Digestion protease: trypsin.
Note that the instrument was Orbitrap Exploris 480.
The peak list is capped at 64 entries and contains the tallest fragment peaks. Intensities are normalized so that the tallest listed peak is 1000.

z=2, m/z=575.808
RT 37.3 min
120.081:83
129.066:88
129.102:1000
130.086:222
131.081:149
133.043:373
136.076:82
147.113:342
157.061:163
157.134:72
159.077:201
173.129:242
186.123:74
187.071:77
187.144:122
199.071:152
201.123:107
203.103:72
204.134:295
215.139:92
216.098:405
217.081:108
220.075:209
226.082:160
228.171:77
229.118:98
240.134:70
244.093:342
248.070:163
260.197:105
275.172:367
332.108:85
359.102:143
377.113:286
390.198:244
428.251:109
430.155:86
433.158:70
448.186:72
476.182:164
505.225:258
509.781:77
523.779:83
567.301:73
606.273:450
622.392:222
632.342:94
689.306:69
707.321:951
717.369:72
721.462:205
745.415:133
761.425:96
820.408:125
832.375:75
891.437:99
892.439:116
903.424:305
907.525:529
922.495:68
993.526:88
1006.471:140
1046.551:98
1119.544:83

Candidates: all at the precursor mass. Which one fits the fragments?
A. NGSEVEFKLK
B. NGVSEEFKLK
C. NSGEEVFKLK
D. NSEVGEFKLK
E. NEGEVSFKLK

The answer is E, NEGEVSFKLK. Matches (b and y ions) = 3 for A, 3 for B, 3 for C, 3 for D and 7 for E.

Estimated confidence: very strong, 99%
Peak assignments:
- 120.081: immonium F
- 129.102: y1-H2O
- 130.086: y1-NH3
- 147.113: y1
- 216.098: a2
- 226.082: b2-H2O
- 244.093: b2
- 260.197: y2
- 430.155: b4
- 509.781: y9-H2O(2+)
- 567.301: precursor-NH3(2+)
- 622.392: y5
- 721.462: y6
- 907.525: y8